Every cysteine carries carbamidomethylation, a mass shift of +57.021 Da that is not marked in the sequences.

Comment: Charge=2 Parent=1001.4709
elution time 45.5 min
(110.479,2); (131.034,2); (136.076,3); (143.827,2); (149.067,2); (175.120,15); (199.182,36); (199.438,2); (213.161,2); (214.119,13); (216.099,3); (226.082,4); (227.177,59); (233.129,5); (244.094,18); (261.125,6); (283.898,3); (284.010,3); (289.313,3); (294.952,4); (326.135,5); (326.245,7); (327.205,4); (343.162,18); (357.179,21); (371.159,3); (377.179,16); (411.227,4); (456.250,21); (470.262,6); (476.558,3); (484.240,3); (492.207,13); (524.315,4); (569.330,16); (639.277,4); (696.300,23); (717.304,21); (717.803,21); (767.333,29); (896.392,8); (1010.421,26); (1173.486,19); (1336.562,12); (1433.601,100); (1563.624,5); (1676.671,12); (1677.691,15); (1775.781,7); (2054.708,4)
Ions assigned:
y(1) +R	175.120
y(3) +SD	377.179
y(4) +D	492.207
y(5) +F	639.277
y(6) +G	696.300
y(7) +A	767.333
y(9) +NE	1010.421
y(10) +Y	1173.486
y(11) +Y	1336.562
y(12) +P	1433.601
y(12)++	717.304
b(2) +IL	227.177
b(3) +V	326.245
b(5) +NE	569.330
a(2)	199.182
int. LV	213.161
int. VN	214.119
int. NE-CO	216.099
int. NE-H2O	226.082
int. PY-CO	233.129
int. NE	244.094
int. PY	261.125
int. LVN	327.205
int. VNE	343.162
int. LVNE	456.250
imm. Y	136.076
y(12)++ M+1	717.803
Interpretation: ILVNEPYYNEAGFDSDR (prob. 0.99)
PTMs: none | Formula: C89H128N22O31 | Precursor error: +7.8 ppm | Matched intensity: 81% | Cleavages seen: 12 of 16 | Protein match: (E3-independent) E2 ubiquitin-conjugating enzyme (UBE2O, Q9C0C9) | Protein positions: 1072-1088 | Neutral mass: 2000.927 Da | Order taken from the database: N4-E5, N9-E10, S15-D16

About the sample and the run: Species sampled: Homo sapiens. These are HCD spectra.